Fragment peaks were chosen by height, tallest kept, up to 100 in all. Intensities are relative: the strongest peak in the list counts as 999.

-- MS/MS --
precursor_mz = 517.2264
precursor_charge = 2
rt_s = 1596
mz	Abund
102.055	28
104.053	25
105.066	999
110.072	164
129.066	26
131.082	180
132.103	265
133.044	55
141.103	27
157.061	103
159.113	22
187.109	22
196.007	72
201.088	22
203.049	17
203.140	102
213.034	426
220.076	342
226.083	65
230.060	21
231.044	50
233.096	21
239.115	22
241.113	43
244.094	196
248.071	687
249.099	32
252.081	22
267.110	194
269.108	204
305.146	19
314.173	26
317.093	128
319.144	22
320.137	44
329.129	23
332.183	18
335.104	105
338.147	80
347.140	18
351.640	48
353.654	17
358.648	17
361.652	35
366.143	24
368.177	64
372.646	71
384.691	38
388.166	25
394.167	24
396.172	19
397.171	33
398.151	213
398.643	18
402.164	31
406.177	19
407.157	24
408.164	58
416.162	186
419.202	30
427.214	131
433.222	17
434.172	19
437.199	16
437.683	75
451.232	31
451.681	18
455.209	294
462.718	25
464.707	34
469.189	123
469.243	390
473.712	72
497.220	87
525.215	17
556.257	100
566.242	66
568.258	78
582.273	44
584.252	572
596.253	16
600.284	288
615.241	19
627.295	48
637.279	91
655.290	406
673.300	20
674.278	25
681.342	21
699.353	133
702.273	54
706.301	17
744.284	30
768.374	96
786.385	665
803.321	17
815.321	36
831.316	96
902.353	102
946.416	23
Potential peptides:
#1 SC[Carbamidomethyl]SVMHEAL, probability 99%
Chemical formula: C41H68N12O15S2
Precursor error: +1.3 ppm
Matched intensity: 57%
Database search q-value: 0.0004
Order taken from the database: none
What each peak is: 248.071 b2, 786.385 y7, 469.243 y4, 220.076 a2, 455.209 int. SVMH, 600.284 y5, 132.103 y1, 398.151 int. MHE, 269.108 int. MH, 267.110 int. HE, 416.162 b7^2, 110.072 imm H, 699.353 y6, 317.093 b3-H2O, 469.189 int. MHEA, 335.104 b3, 902.353 b8, 203.140 y2, 831.316 b7, 768.374 y7-H2O, 497.220 int. VMHE, 338.147 int. HEA, 473.712 y8^2, 368.177 int. VMH, 133.044 imm C(cam), 702.273 b6, 351.640 b6^2, 582.273 y5-H2O, 320.137 int. HEA-H2O, 241.113 int. MH-CO, 384.691 y7-H2O^2, 464.707 y8-H2O^2, 249.099 int. HE-H2O, 451.232 y4-H2O, 102.055 imm E, 314.173 y3-H2O, 674.278 a6, 104.053 imm M, 407.157 b7-H2O^2, 946.416 y8, 329.129 int. C[Carbamidomethyl]SV-H2O, 239.115 int. HE-CO, 159.113 int. SV-CO, 187.109 int. SV, 201.088 int. EA, 681.342 y6-H2O, 230.060 b2-H2O, 434.172 b4, 406.177 a4, 332.183 y3, 451.681 b8^2, 347.140 int. C[Carbamidomethyl]SV, 803.321 a7

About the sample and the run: Taxon: Homo sapiens. The sample: method: Orbitrap Fusion Lumos, chymotrypsin digest, EThcD. Digestion of the proteins employed chymotrypsin. Frag. method: HCD.